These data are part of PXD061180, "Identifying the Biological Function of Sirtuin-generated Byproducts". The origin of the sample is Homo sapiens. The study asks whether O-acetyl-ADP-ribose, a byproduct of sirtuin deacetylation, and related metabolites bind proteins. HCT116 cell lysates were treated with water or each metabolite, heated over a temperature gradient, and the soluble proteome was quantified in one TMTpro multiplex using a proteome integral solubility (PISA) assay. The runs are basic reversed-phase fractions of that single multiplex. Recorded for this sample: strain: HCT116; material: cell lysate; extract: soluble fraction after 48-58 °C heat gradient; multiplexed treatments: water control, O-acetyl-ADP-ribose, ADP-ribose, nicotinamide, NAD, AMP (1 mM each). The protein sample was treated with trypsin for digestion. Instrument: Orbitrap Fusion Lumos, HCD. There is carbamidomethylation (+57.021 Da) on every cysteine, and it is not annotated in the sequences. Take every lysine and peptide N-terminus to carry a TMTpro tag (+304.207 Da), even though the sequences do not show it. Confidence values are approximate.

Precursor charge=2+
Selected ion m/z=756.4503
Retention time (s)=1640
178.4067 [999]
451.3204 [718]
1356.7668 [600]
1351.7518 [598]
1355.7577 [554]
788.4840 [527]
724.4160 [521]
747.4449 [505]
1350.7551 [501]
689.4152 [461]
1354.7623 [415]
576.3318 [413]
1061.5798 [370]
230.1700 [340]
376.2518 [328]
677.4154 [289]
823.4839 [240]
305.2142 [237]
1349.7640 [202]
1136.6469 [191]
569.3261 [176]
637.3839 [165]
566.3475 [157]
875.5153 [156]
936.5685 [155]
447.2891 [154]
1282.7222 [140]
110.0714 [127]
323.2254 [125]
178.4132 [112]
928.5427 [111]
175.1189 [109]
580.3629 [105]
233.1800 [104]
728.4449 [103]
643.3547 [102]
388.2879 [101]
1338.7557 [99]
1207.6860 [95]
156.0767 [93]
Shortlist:
  AAELVSADK | very strong, 99%
Mods: only the fixed ones | Molecular formula: C54[13C]14H116N12[15N]4O21 | Error: +0.6 ppm | Share of listed intensity explained: 47% | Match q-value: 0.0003 | Termini: one end was not made by the enzyme | Order not fixed by the main ion series: none
Assigned peaks: y1 451.3204; b5 788.4840; y4 724.4160; precursor-H2O++ 747.4449; b4 689.4152; b3 576.3318; b8 1061.5798; b1 376.2518; y5 823.4839; intact tag 305.2142; y8 1136.6469; y3 637.3839; y2 566.3475; b6 875.5153; y6 936.5685; b2 447.2891; b7-H2O 928.5427